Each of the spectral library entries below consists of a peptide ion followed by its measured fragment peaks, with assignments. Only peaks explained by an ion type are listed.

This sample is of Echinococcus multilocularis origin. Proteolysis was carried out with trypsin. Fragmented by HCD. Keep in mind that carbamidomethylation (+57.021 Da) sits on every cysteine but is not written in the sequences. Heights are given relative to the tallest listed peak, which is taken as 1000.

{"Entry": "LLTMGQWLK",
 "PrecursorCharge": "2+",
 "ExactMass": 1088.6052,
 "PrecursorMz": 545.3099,
 "mz": [84.0450,84.0816,86.0971,101.0715,104.0536,129.1025,130.0863,147.1131,158.0928,159.0914,186.0871,187.1439,199.1805,205.1006,215.0852,215.1394,227.1752,233.0949,260.1975,272.1761,300.1700,310.2131,317.1257,328.2226,372.1659,418.1766,446.2754,479.7596,485.2482,503.2077,557.3063,574.3333,631.3564,762.3997,812.4192,863.4442],
 "intensity": [29,53,1000,30,35,90,59,102,14,55,43,17,573,71,17,39,204,57,61,30,30,39,47,43,63,43,91,15,13,23,15,21,161,94,19,193],
 "ion": ["immonium Q-NH3","immonium K-NH3","immonium L/I","immonium Q","immonium M","y_1-H2O","y_1-NH3","y_1","int GQ-CO","immonium W","int GQ","int LT-CO","a_2","int TM-CO","int TM-H2O","int LT","b_2","int TM","y_2","int WL-CO","int WL","b_3-H2O","int MGQ","b_3","int GQW","int TMGQ","y_3","y_8-H2O(2+)","int GQWL","int MGQW","y_4-NH3","y_4","y_5","y_6","b_7-H2O","y_7"]}
P(correct): 99%

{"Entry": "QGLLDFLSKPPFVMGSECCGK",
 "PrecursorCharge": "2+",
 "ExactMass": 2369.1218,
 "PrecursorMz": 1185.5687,
 "mz": [168.0771,186.0876,201.1232,204.1344,216.1344,229.1184,233.1649,235.1075,261.1588,263.1028,271.1770,281.1611,282.1452,299.1710,364.1638,376.1855,395.2290,399.2240,412.2530,441.2492,463.2201,509.2714,510.2557,524.1959,527.2830,572.2923,653.2365,656.3411,657.3248,674.3488,684.7913,740.2689,770.4098,787.4251,797.2910,856.4515,928.3311,984.5482,1027.3951,1177.0681,1271.5293,1350.5500,1368.5707,1496.6614,1583.7137],
 "intensity": [40,90,37,44,111,63,45,48,51,58,33,36,72,259,130,110,170,44,36,68,34,192,577,182,81,74,50,78,156,65,79,58,43,34,235,46,208,84,86,104,146,86,1000,101,97],
 "ion": ["b_2-H2O","b_2","int LS","y_2","int SK","int LD","int FL-CO","int DF-CO","int FL","int DF","a_3","b_3-H2O","b_3-NH3","b_3","y_3","int LDF","b_4-NH3","int GLLD","b_4","int PPFV","int DFLS","b_5-H2O","b_5-NH3","y_4","b_5","int PPFVM","y_5","b_6-H2O","b_6-NH3","b_6","y_12(2+)","y_6","b_7-NH3","b_7","y_7","b_8-H2O","y_8","b_9-H2O","y_9","parent-NH3(2+)","y_11","y_12-H2O","y_12","y_13","y_14"]}
P(correct): 99%

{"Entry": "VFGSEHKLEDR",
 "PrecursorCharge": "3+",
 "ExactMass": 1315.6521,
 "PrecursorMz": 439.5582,
 "mz": [102.0555,110.0717,112.0874,120.0811,158.0922,175.1190,177.1017,205.0973,219.1494,247.1432,249.0984,266.1615,267.1090,273.1197,290.1464,292.1302,390.2103,399.2177,406.5344,411.1634,419.1897,454.7308,463.7334,507.2551,526.7571,532.2723,535.7648,600.2952,609.2982,660.3670,797.4260],
 "intensity": [35,343,28,1000,40,391,21,61,333,35,36,93,40,25,240,28,17,246,23,46,111,38,19,80,84,338,375,44,274,382,167],
 "ion": ["immonium E","immonium H","immonium R-NH3","immonium F","y_1-NH3","y_1","int FG-CO","int FG","a_2","b_2","int EH-H2O","int HK","int EH","y_2-NH3","y_2","int FGS","y_6-H2O(2+)","y_6(2+)","y_10(3+)","int GSEH","y_3","y_7-H2O(2+)","y_7(2+)","y_8(2+)","y_9-H2O(2+)","y_4","y_9(2+)","y_10-H2O(2+)","y_10(2+)","y_5","y_6"]}
P(correct): 99%

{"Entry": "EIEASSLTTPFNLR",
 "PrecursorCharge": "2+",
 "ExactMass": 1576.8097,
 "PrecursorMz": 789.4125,
 "mz": [120.0809,159.0768,173.0921,175.1191,183.0766,183.1124,201.0869,201.1232,215.1391,225.1234,228.1339,243.1337,288.2021,354.1653,359.1709,372.1761,385.2176,402.2486,425.2010,443.2138,512.2339,599.2633,629.3458,646.3677,747.4143,848.4624,961.5498,1030.5601,1048.5776,1135.6112,1206.6498,1335.6908],
 "intensity": [217,46,55,233,51,45,250,77,930,413,67,352,71,472,79,214,50,50,220,70,93,75,124,862,417,1000,381,62,572,528,345,189],
 "ion": ["immonium F","int AS","int EA-CO","y_1","int EA-H2O","int SL-H2O","int EA","int SL","a_2","b_2-H2O","int NL","b_2","y_2","b_3-H2O","int PFN","b_3","y_3-NH3","y_3","b_4-H2O","b_4","b_5-H2O","b_6-H2O","y_5-NH3","y_5","y_6","y_7","y_8","y_9-H2O","y_9","y_10","y_11","y_12"]}
P(correct): 99%

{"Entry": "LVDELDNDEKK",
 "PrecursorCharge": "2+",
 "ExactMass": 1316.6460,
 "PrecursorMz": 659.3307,
 "mz": [129.1024,130.0872,147.1127,185.1648,213.1598,275.2065,328.1868,358.1638,386.2408,404.2516,457.2312,553.2584,633.3194,748.3470,861.4291,972.4660,990.4743,1087.4894,1105.4991],
 "intensity": [1000,59,136,621,155,67,100,59,36,45,36,46,90,117,109,30,86,37,336],
 "ion": ["y_1-H2O","y_1-NH3","y_1","a_2","b_2","y_2","b_3","int DEL","y_3-H2O","y_3","b_4","y_9(2+)","y_5","y_6","y_7","y_8-H2O","y_8","y_9-H2O","y_9"]}
P(correct): 99%

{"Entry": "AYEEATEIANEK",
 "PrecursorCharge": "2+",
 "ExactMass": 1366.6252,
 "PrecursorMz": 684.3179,
 "mz": [102.0553,129.1023,130.0863,136.0758,147.1129,155.0815,173.0922,186.0876,201.0877,207.1129,213.0866,215.1388,231.0976,235.1076,241.0813,243.1325,258.1448,259.0921,265.1188,276.1552,284.1238,293.1134,302.1356,312.1182,315.1296,330.1281,364.1506,373.1741,390.1991,422.1551,461.2348,493.1952,574.3195,703.3595,804.4122,857.4250,875.4450,986.4769,1004.4857,1115.5228,1133.5358],
 "intensity": [72,126,51,725,101,53,41,34,53,1000,38,44,88,377,74,28,49,79,49,51,69,80,34,66,38,65,73,71,157,33,233,31,159,92,180,28,168,36,123,28,106],
 "ion": ["immonium E","y_1-H2O","y_1-NH3","immonium Y","y_1","int AT-H2O","int AT","int AN","int EA","a_2","int TE-H2O","int EI-CO","int TE","b_2","int EE-H2O","int EI","y_2-H2O","int EE","int YE-CO","y_2","int EAT-H2O","int YE","int EAT","int EEA-H2O","int ANE","int EEA","b_3","y_3-NH3","y_3","int YEE","y_4","b_4","y_5","y_6","y_7","y_8-H2O","y_8","y_9-H2O","y_9","y_10-H2O","y_10"]}
P(correct): 99%